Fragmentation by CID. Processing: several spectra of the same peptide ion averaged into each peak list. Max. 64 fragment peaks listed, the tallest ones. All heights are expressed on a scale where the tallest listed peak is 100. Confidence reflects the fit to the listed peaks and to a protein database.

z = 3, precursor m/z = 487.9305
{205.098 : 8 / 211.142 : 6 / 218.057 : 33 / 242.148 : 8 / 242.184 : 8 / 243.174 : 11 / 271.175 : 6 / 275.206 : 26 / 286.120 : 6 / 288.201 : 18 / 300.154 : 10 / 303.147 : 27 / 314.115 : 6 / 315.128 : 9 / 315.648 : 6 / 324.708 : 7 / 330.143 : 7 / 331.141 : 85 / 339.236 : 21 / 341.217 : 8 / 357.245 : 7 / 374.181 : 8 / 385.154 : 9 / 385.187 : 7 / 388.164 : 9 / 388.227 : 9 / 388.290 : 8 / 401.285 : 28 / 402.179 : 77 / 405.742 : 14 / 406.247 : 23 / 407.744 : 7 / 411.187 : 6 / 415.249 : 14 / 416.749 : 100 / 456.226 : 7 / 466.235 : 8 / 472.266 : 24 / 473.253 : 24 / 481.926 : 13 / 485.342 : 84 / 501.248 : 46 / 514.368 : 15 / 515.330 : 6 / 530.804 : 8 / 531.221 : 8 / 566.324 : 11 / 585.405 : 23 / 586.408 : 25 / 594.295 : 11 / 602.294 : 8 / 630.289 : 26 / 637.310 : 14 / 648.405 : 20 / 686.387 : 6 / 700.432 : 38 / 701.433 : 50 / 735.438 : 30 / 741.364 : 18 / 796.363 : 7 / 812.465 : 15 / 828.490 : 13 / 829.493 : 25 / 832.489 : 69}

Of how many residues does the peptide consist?
Its length is 13 residues.

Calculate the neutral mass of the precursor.
1460.770 Da, which is the difference m/z − 1.00728 multiplied by 3.

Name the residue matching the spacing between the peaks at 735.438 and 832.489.
With a residue mass of 97.053, proline (P) matches the gap of 97.051.

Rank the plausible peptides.
C[Carbamidomethyl]GIAVEPSYPLKK
Chance of being right: 0.99
Other candidates: none

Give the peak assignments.
211.14 [internal-PL], 218.06 [b2], 242.15 [internal-GIA], 242.18 [internal-LK], 243.17 [y4++], 275.21 [y2], 300.15 [internal-AVE], 303.15 [a3], 324.71 [y5++], 331.14 [b3], 339.24 [internal-PLK], 341.22 [internal-GIAV], 374.18 [a4], 388.29 [y3], 402.18 [b4], 407.74 [y7-H2O++], 416.75 [y7++], 472.27 [y8-H2O++], 473.25 [a5], 481.93 [parent-H2O+++], 485.34 [y4], 501.25 [b5], 530.80 [y9++], 566.32 [y10++], 602.29 [a6], 630.29 [b6], 648.41 [y5], 686.39 [internal-PSYPLK], 735.44 [y6], 796.36 [b8-H2O], 832.49 [y7]